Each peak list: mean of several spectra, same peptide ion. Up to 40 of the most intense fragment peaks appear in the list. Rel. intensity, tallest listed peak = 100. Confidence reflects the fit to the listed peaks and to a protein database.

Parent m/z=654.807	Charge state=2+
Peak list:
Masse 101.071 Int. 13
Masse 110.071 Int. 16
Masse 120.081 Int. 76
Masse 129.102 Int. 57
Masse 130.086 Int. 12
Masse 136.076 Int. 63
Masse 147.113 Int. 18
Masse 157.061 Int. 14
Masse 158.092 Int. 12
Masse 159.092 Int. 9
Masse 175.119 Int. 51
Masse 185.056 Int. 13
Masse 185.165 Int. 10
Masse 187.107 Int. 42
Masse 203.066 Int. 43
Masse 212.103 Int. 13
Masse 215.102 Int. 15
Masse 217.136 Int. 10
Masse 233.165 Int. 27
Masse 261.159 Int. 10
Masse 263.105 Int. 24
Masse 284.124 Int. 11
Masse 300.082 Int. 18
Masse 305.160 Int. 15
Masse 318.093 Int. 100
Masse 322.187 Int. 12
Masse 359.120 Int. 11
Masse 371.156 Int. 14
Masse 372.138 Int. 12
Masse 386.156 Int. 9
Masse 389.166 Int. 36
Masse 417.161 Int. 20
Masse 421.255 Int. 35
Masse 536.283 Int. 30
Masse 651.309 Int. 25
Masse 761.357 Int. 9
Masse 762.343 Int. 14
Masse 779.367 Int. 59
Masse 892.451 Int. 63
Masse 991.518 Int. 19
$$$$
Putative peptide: SN[+0.9840]DVIQDDVFR 0.99
Theoretical neutral mass: 1307.5994 Da
Protein match: D-lactate dehydrogenase (ldhA, P52643)
Residues: 272-282
Residues the ladder does not order: S1-N2
Assigned peaks:
101.071: imm Q
120.081: imm F
158.092: y1-NH3+
175.119: y1+
185.056: b2-H2O+
187.107: internal DV-CO
203.066: b2+
215.102: internal DV
300.082: b3-H2O+
305.160: y2-NH3+
318.093: b3+
322.187: y2+
359.120: internal QDD
389.166: a4+
417.161: b4+
421.255: y3+
536.283: y4+
651.309: y5+
761.357: y6-H2O+
762.343: y6-NH3+
779.367: y6+
892.451: y7+
991.518: y8+

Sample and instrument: Biological source: Escherichia coli. For these spectra the fragmentation method was HCD.